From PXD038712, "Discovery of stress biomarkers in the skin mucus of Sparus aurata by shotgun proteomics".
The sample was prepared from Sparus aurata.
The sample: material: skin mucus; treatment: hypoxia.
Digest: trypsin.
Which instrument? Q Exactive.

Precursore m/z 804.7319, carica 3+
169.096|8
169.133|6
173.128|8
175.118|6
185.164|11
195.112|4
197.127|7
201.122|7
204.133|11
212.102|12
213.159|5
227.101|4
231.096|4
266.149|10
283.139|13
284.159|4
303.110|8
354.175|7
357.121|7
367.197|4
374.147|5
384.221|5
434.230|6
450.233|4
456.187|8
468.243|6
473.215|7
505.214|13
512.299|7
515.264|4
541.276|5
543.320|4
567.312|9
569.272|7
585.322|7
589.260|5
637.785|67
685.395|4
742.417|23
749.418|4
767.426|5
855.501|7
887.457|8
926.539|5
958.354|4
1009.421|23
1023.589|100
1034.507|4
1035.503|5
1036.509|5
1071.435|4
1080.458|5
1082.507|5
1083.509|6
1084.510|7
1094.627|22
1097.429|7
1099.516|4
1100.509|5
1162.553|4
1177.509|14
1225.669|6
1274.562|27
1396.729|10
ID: SLPVSTTVPNAAPPAPGC(cam)C(cam)SMLGK (prob. 0.90)
Modifications: carbamidomethylation on C18 and carbamidomethylation on C19
Precursor mass error: +3.8 ppm
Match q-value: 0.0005
Protein's organism: Sparus aurata
Order not fixed by the main ion series: S1-L2, P3-T6, T7-A12, P16-L22, G23-K24
Ion assignments:
169.096|8 [?]
169.133|6 [?]
173.128|8 [a2]
175.118|6 [?]
185.164|11 [?]
195.112|4 [?]
197.127|7 [?]
201.122|7 [b2]
204.133|11 [y2]
212.102|12 [?]
213.159|5 [?]
227.101|4 [?]
231.096|4 [?]
266.149|10 [int(APP)]
283.139|13 [int(PNA)]
284.159|4 [int(PVS)]
303.110|8 [?]
354.175|7 [int(PNAA)]
357.121|7 [?]
367.197|4 [?]
374.147|5 [?]
384.221|5 [?]
434.230|6 [?]
450.233|4 [?]
456.187|8 [?]
468.243|6 [?]
473.215|7 [?]
505.214|13 [y9++]
512.299|7 [?]
515.264|4 [?]
541.276|5 [?]
543.320|4 [?]
567.312|9 [b6-H2O]
569.272|7 [?]
585.322|7 [b6]
589.260|5 [y11++]
637.785|67 [y12++]
685.395|4 [?]
742.417|23 [?]
749.418|4 [?]
767.426|5 [b8-H2O]
855.501|7 [?]
887.457|8 [?]
926.539|5 [?]
958.354|4 [?]
1009.421|23 [y9]
1023.589|100 [?]
1034.507|4 [?]
1035.503|5 [?]
1036.509|5 [?]
1071.435|4 [?]
1080.458|5 [y10]
1082.507|5 [?]
1083.509|6 [?]
1084.510|7 [?]
1094.627|22 [?]
1097.429|7 [?]
1099.516|4 [?]
1100.509|5 [?]
1162.553|4 [?]
1177.509|14 [y11]
1225.669|6 [?]
1274.562|27 [y12]
1396.729|10 [?]
Further peaks fit a co-eluting peptide: VIGNMAPALGAASPALR (2+), giving 175.118 = y1 | 213.159 = b2 | 384.221 = b4 | 515.264 = b5 | 543.320 = y5 | 685.395 = y7 | 742.417 = y8 | 855.501 = y9 | 926.539 = y10 | 1023.589 = y11 | 1094.627 = y12 | 1225.669 = y13 | 1396.729 = y15